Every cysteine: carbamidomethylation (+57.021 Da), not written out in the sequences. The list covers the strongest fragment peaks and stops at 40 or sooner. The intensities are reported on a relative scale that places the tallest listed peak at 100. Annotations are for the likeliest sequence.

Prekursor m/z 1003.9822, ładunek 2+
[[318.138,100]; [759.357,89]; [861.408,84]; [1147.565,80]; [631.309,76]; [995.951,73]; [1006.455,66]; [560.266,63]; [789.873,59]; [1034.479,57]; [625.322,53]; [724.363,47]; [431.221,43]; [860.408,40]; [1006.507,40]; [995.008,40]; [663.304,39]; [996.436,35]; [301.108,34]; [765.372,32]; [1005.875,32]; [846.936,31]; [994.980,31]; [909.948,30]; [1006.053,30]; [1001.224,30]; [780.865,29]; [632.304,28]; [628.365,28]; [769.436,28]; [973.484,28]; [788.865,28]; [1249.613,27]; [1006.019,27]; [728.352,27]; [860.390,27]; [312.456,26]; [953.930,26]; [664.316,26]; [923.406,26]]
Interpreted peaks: [(301.108, "y(3)-NH3"), (318.138, "y(3)"), (431.221, "y(4)"), (560.266, "y(5)"), (631.309, "y(6)"), (663.304, "b(5)"), (724.363, "b(12)++"), (759.357, "y(7)"), (788.865, "b(13)++"), (860.408, "y(8)"), (973.484, "y(9)"), (994.980, "precursor-H2O++"), (1034.479, "b(8)"), (1147.565, "b(9)")]
Candidate peptides:
1) ERDVYEELLTQAEIQGN (99%)
Modified residues: none
Molecular formula: C85H135N23O33
Calculated monoisotopic mass: 2005.9593 Da
Precursor mass error: -4.7 ppm
From protein: Ras GTPase-activating-like protein IQGAP1 (IQGAP1, P46940)
Precursor neutral mass: 2005.950 Da
Termini: one end was not made by the enzyme
Residues whose order the peaks leave open: E1-Y5, E6-L8, Q15-N17

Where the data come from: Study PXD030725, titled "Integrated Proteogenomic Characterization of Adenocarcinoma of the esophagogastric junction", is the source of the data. This one is from Homo sapiens. Sample details: material: esophagogastric junction tissue. Proteins were cut into peptides with trypsin. Instrument for these spectra: autoflex.